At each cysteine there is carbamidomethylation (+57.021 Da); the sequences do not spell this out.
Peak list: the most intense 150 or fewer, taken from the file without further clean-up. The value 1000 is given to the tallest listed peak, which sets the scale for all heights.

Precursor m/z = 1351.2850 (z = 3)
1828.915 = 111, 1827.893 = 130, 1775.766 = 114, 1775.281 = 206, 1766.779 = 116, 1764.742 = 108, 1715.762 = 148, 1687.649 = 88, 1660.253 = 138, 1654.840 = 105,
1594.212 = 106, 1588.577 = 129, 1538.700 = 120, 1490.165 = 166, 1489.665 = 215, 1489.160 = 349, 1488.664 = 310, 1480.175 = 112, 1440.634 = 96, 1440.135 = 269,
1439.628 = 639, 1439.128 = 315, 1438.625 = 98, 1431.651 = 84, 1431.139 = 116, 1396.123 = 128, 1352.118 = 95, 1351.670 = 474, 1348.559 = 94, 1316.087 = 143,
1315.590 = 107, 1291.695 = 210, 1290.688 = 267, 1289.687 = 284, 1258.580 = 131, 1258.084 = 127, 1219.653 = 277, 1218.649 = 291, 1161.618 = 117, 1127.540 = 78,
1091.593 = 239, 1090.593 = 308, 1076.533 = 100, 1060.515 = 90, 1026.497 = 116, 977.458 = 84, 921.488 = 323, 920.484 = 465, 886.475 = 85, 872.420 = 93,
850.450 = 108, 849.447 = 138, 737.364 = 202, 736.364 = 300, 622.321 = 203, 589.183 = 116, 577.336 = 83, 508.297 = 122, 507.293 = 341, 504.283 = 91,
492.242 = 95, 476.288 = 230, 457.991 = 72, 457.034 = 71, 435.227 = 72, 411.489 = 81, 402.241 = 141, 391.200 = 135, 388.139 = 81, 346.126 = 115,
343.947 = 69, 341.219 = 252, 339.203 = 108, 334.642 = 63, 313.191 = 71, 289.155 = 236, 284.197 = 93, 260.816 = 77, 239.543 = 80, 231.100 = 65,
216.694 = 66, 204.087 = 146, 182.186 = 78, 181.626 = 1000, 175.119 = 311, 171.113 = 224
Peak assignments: 507.293 is y4, 622.321 is y5 +D, 736.364 is y6 +N, 849.447 is y7 +L, 920.484 is y8 +A, 1090.593 is y10 +GI, 1161.618 is y11 +A, 1218.649 is y12 +G, 1289.687 is y13 +A, 1258.084 is y24++, 1315.590 is y25++ +D, 1439.128 is y27++ +SC, 1488.664 is y28++ +V, 171.113 is b2 +GI, 284.197 is b3 +L, 341.219 is b4 +G, 504.283 is b5 +Y, 977.458 is b9, 1076.533 is b10 +V, 1715.762 is b33++, 1764.742 is b34-NH3++, 476.288 is a5, 231.100 is internal TE, 346.126 is internal TED, 435.227 is internal LGYT, 508.297 is y4 iso1, 737.364 is y6 iso1, 850.450 is y7 iso1, 921.488 is y8 iso1, 1091.593 is y10 iso1, 1219.653 is y12 iso1, 1258.580 is y24++ iso1, 1290.688 is y13 iso1, 1291.695 is y13 iso2, 1316.087 is y25++ iso1, 1439.628 is y27++ iso1, 1440.135 is y27++ iso2, 1440.634 is y27++ iso3, 1489.160 is y28++ iso1, 1489.665 is y28++ iso2, 1490.165 is y28++ iso3
Peptide: GILGYTEDQVVSCDFN[Deamidated]SDSHSSTFDAGAGIALNDNFVK
Confidence: 30%
Other candidates: GILGYTEDQVVSCDFNSDSHSSTFDAGAGIALNDNFVK at M+1 [10%]
The 1 Da shift has two readings: isotope or deamidation.

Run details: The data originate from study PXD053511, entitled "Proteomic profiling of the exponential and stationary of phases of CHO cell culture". Sample species: Cricetulus griseus. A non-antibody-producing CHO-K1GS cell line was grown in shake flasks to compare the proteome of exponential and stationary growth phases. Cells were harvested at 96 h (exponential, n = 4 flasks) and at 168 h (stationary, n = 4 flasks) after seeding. Conditions of this sample: strain: CHO-K1GS (non-antibody producing); material: cell pellet; medium: CD FortiCHO with 4 mM L-glutamine; treatment: cycloheximide before harvest; dose: 100 µg/ml for 5 min; time: 96 h (exponential phase). The protease here was trypsin. The mass spectrometer used was Orbitrap Eclipse, with HCD as the fragmentation method.